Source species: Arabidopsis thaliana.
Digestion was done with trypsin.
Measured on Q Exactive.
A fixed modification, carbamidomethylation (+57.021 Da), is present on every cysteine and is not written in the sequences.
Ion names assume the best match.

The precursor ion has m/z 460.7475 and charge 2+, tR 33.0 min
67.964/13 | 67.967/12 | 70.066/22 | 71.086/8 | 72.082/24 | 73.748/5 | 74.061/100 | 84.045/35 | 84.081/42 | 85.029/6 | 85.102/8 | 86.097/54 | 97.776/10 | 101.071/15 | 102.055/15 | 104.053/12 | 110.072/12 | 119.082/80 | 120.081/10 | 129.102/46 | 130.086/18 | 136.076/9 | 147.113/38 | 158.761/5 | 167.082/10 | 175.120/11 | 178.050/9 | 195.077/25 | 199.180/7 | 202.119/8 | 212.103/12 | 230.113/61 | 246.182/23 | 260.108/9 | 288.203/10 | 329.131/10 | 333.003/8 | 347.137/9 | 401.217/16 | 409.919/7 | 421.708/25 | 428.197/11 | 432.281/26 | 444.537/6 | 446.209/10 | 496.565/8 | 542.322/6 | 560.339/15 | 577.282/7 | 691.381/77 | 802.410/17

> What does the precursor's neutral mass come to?
Neutral mass: 919.480 Da; formula: (m/z − 1.00728) × 2.

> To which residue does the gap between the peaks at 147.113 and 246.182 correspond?
Gap of 99.069 observed, consistent with residue mass 99.068 for valine (V).

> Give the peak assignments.
147.11 [y1], 246.18 [y2], 432.28 [y4], 560.34 [y5], 691.38 [y6], 230.11 [b2], 129.10 [y1-H2O], 130.09 [y1-NH3], 802.41 [y7-NH3], 401.22 [y7-H2O²⁺], 212.10 [b2-H2O], 74.06 [a1], 202.12 [a2], 260.11 [internal-QM], 347.14 [internal-MQS], 446.21 [internal-MQSV], 72.08 [imm. V], 84.05 [imm. Q-NH3], 84.08 [imm. K-NH3], 101.07 [imm. Q], 104.05 [imm. M]

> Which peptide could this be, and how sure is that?
TQMQSVVK (secure)

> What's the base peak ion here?
m/z: 74.061 | Ion: a1 | Description: the first residue (T), charge 1+, minus CO